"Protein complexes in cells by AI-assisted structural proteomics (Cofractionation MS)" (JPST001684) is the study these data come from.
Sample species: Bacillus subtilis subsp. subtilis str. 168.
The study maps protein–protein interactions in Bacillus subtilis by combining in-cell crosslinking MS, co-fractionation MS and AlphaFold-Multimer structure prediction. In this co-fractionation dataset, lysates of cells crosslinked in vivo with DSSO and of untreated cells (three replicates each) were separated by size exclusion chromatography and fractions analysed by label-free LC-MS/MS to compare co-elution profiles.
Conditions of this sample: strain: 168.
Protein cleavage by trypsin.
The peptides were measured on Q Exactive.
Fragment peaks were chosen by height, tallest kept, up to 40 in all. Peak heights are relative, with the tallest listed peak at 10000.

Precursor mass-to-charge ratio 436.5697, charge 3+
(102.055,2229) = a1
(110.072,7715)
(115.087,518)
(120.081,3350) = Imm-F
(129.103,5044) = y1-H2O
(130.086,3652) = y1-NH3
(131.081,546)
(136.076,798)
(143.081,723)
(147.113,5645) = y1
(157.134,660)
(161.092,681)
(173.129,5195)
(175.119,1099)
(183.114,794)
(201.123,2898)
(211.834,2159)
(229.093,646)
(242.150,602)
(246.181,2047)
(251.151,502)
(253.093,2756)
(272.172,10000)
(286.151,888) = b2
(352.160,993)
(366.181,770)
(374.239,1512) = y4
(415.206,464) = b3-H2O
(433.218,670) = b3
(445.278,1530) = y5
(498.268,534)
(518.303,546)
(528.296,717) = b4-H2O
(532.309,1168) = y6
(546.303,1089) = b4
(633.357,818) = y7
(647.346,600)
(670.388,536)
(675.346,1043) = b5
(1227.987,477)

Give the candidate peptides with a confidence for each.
{"ERFLETSAGGLK": "99%"}

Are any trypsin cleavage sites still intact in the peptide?
1 in total, after R2.

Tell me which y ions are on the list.
y1, y4, y5, y6 and y7.